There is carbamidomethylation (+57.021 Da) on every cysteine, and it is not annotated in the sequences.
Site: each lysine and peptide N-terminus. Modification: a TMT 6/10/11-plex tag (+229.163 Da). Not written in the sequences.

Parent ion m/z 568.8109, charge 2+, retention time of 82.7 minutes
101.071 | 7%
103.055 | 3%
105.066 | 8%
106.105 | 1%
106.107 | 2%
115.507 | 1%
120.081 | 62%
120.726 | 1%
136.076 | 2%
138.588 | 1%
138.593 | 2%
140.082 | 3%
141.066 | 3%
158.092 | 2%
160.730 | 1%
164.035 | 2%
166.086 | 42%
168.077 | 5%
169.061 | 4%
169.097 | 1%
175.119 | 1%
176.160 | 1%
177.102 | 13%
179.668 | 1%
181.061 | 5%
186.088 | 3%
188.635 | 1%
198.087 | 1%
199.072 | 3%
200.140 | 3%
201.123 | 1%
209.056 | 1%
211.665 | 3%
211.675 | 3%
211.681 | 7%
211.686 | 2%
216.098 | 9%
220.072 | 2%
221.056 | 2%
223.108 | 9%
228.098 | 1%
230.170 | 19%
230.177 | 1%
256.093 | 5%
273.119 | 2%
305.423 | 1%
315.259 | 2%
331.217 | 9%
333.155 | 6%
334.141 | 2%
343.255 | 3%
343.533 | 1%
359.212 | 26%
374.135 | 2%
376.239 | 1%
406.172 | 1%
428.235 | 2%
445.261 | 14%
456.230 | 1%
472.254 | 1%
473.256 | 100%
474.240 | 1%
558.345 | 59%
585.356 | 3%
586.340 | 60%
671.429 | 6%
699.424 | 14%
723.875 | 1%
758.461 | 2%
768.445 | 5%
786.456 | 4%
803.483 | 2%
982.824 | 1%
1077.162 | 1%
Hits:
  ENLLSQGF (confidence 0.99)
Modified residues: only the fixed ones
Formula: C48[13C]4H82N11[15N]O16
Monoisotopic mass: 1135.6076 Da
Error: -0.3 ppm
Cleavages seen: 7 of 7
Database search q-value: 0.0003
Termini: one end was not made by the enzyme
Residues whose order the peaks leave open: none
Marked peaks:
- 101.071: imm Q
- 120.081: imm F
- 158.092: internal-QG-28
- 166.086: y1
- 186.088: internal-QG
- 198.087: internal-SQ-18
- 201.123: internal-LS
- 216.098: internal-SQ
- 223.108: y2
- 230.170: whole tag
- 273.119: internal-SQG
- 331.217: a1
- 333.155: y3-18
- 334.141: y3-17
- 359.212: b1
- 445.261: a2
- 456.230: b2-17
- 473.256: b2
- 558.345: a3
- 586.340: b3
- 671.429: a4
- 699.424: b4
- 758.461: a5
- 768.445: b5-18
- 786.456: b5

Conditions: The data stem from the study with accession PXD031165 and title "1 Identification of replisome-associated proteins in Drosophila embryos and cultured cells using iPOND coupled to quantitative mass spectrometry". In terms of species, the sample is from Drosophila melanogaster. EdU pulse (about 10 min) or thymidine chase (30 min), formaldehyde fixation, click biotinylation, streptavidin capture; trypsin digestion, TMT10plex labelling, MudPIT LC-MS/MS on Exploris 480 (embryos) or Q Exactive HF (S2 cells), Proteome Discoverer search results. Experimental condition: material: whole embryos; time: 3-5 h after egg laying (post-MZT); extract: iPOND streptavidin pull-down of EdU-labelled nascent chromatin; multiplexed conditions: EdU pulse and thymidine chase replicates. The digesting enzyme was trypsin. The spectra were recorded with HCD fragmentation.